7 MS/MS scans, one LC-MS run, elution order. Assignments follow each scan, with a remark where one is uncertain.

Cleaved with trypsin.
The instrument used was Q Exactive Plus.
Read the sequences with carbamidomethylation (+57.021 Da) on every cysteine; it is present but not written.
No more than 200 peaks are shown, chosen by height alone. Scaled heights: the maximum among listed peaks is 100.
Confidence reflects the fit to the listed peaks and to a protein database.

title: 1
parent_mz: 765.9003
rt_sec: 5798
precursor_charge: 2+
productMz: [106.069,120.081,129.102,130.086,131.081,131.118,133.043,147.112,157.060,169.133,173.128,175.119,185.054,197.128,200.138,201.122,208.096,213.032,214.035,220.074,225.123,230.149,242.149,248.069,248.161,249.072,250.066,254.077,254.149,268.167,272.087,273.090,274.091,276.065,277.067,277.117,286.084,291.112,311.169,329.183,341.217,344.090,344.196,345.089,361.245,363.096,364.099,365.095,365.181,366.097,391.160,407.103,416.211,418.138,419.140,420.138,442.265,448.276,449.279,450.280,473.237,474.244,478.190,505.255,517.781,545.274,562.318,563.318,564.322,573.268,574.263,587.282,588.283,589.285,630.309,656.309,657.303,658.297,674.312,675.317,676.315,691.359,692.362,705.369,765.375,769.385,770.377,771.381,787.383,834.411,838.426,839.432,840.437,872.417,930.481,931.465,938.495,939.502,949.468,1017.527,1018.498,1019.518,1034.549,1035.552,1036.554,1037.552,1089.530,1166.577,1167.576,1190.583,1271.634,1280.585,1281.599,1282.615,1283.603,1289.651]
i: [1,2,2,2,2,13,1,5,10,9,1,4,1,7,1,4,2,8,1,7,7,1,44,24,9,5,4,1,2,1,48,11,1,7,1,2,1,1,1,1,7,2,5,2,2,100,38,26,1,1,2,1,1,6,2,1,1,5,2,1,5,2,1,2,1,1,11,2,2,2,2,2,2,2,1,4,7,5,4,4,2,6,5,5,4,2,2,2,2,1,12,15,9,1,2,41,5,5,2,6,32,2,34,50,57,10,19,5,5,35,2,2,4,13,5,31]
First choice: LQVTASPQ[+0.9840]SLCGLR
Estimated probability: 99%
Competing matches: -
Bond coverage: 9 of 13; Measured neutral mass: 1529.786 Da; Stretches of unproven order: L1-Q2, S9-L10, C11-L13
Interpreted peaks:
m/z 242.149: b2
m/z 931.465: y8
m/z 1190.583: y11
m/z 1018.498: y9
m/z 1289.651: y12
m/z 1089.530: y10
m/z 341.217: b3
m/z 225.123: b2-NH3
m/z 705.369: y6
m/z 175.119: y1
m/z 1271.634: y12-H2O
m/z 587.282: y11-NH3²⁺
m/z 505.255: y4
m/z 834.411: y7
m/z 442.265: b4
m/z 133.043: imm C(cam)
m/z 545.274: y10²⁺
m/z 329.183: QVT internal
m/z 311.169: QVT-H2O internal

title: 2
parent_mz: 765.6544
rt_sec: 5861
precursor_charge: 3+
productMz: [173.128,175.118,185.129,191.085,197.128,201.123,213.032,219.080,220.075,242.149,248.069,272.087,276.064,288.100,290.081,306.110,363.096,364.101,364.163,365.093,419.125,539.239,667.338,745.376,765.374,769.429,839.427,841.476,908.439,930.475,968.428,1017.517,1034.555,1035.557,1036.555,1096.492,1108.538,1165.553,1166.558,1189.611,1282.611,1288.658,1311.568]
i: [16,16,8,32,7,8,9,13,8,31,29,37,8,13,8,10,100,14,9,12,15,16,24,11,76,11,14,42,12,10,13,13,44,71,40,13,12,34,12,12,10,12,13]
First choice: SMSICEEFSQQADDKGCFR
Estimated probability: 90%
Competing matches: -
Bond coverage: 8 of 18; Measured neutral mass: 2293.941 Da; Stretches of unproven order: S1-M2, I4-F8, S9-Q10, A12-D14, G16-F18
Interpreted peaks:
m/z 191.085: a2
m/z 667.338: y5
m/z 175.118: y1
m/z 539.239: y4
m/z 419.125: CEE internal
m/z 288.100: b3-H2O
m/z 1096.492: y9
m/z 219.080: b2
m/z 968.428: y8
m/z 1311.568: y11
m/z 306.110: b3

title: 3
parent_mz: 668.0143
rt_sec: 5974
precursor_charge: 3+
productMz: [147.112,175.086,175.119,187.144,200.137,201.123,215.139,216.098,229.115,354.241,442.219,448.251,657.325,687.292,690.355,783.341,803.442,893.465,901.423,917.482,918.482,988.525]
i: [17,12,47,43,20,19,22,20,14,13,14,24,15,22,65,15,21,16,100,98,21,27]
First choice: LTGKQEEDLANINQW[+15.9949]VK
Estimated probability: 70%
Competing matches: -
Measured neutral mass: 2001.021 Da
Interpreted peaks:
m/z 901.423: b8
m/z 917.482: y7
m/z 690.355: y5
m/z 187.144: a2
m/z 988.525: y8
m/z 448.251: y3
m/z 215.139: b2
m/z 918.482: y7 isotope
m/z 803.442: y6
m/z 147.112: y1

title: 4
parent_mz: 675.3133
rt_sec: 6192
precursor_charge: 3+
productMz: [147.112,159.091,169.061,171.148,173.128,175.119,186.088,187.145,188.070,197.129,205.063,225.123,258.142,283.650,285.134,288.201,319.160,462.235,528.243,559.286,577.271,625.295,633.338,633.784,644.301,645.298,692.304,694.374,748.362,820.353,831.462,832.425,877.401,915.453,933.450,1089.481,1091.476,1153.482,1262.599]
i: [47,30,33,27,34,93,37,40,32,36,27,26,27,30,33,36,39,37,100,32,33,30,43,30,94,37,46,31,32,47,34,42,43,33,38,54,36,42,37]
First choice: GQYEFHSLEIQN[+0.9840]CELR
Estimated probability: 98%
Competing matches: -
Bond coverage: 8 of 15; Measured neutral mass: 2022.918 Da; Stretches of unproven order: G1-Q2, Y3-H6, S7-E9, C13-E14
Interpreted peaks:
m/z 175.119: y1
m/z 820.353: y6
m/z 692.304: y5
m/z 933.450: y7
m/z 1262.599: y10
m/z 186.088: b2
m/z 288.201: y2
m/z 1091.476: b9
m/z 915.453: y7-H2O
m/z 169.061: b2-NH3
m/z 577.271: y4

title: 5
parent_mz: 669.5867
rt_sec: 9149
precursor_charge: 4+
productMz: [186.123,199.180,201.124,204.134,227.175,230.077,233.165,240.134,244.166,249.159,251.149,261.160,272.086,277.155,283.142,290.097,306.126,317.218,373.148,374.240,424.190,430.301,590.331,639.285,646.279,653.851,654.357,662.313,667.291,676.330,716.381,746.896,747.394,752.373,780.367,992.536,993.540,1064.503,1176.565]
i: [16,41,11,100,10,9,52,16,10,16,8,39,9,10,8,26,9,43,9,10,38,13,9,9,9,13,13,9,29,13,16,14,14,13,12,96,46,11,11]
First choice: YLM[+15.9949]WGLSSDLWGEKPNTSYIIGK at M+1
Estimated probability: 90%
Competing matches: -
Bond coverage: 10 of 22; Measured neutral mass: 2674.318 Da (M+1 peak); Stretches of unproven order: Y1-L2, W4-G5, S7-L10, G12-K14, P15-Y19, G22-K23
Interpreted peaks:
m/z 204.134: y2
m/z 992.536: y9
m/z 993.540: y9 isotope
m/z 317.218: y3
m/z 199.180: II-CO internal
m/z 424.190: b3
m/z 667.291: b5
m/z 290.097: SSD internal
m/z 186.123: y2-H2O
m/z 249.159: a2
m/z 746.896: y13²⁺
m/z 747.394: y13²⁺ isotope
m/z 676.330: PNTSYI internal
m/z 430.301: y4
m/z 653.851: y12²⁺
m/z 752.373: a6
m/z 654.357: y12²⁺ isotope
m/z 780.367: b6
m/z 201.124: LS internal
m/z 277.155: b2
m/z 227.175: II internal
m/z 272.086: SSD-H2O internal
m/z 373.148: WGE internal

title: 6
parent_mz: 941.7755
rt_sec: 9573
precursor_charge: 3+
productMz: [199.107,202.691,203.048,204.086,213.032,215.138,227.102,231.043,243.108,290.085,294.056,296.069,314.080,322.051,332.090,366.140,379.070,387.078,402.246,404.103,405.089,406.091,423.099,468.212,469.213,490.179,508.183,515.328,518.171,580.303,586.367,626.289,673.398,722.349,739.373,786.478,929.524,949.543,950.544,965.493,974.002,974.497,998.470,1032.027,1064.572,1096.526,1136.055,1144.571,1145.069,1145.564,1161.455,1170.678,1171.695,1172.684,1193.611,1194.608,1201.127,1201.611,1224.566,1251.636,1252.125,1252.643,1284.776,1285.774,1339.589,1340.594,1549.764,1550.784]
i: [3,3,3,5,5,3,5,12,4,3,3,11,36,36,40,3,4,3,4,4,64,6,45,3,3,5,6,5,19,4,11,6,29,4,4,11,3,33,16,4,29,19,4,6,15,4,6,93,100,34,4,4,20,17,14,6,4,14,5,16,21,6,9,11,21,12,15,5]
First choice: no reliable match
Measured neutral mass: 2822.305 Da

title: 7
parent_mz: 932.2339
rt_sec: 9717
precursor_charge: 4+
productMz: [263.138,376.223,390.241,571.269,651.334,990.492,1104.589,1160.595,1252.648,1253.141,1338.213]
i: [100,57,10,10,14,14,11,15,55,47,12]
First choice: VYIIYGNDLGLPPIDLDLDKEAHGILEGFQPSGR at M+1
Estimated probability: 30%
Competing matches: VYIIYGN[+0.9840]DLGLPPIDLDLDKEAHGILEGFQPSGR 30%
Measured neutral mass: 3724.906 Da (M+1 peak)
Interpreted peaks under the best match:
m/z 263.138: b2
m/z 376.223: b3
m/z 1252.648: y23²⁺
m/z 1253.141: y23²⁺ isotope
m/z 1160.595: y11
m/z 990.492: y9
m/z 651.334: PPIDLD internal